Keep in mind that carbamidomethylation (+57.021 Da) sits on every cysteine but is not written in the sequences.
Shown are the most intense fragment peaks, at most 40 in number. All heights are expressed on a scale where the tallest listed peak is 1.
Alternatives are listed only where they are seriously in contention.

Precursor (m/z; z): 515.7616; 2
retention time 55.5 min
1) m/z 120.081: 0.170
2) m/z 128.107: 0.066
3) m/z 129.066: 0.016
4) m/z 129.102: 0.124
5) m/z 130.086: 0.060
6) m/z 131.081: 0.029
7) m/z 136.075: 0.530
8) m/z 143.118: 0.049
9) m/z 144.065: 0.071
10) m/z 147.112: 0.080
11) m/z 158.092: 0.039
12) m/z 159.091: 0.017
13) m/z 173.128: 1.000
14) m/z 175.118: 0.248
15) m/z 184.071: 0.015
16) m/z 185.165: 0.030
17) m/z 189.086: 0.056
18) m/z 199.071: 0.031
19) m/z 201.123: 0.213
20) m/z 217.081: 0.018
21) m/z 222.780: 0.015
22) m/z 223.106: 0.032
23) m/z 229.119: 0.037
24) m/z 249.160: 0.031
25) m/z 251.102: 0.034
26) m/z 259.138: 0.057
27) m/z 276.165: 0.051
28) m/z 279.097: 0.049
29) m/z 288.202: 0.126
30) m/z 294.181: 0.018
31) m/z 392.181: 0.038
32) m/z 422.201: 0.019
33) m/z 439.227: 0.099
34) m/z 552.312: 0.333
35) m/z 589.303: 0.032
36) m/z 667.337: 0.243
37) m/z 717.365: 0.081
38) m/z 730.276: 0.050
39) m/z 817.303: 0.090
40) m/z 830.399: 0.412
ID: SLYDLYTR (near certain, 99%)
Chemical formula: C47H71N11O15
Monoisotopic mass: 1029.5131 Da
Bonds covered: 6 of 7
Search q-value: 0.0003
Source protein: Exocyst complex component 5 (Exoc5, Q3TPX4)
Location: 306-313
Protein's organism: Mus musculus
Observed mass: 1029.509 Da
Order not shown by the fragments: S1-L2
Peaks accounted for:
136.075	imm. Y
158.092	y1-NH3
173.128	a2
175.118	y1
201.123	b2
229.119	internal-DL
251.102	internal-YD-CO
259.138	y2-NH3
276.165	y2
279.097	internal-YD
392.181	internal-LYD
422.201	y3-NH3
439.227	y3
552.312	y4
667.337	y5
830.399	y6

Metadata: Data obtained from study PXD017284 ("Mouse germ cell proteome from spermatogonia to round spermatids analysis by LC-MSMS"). The sample analysed here came from Mus musculus. Sample details: material: male germ cells; fraction: fraction 2. Digestion protease: trypsin. Acquired on Q Exactive HF with HCD.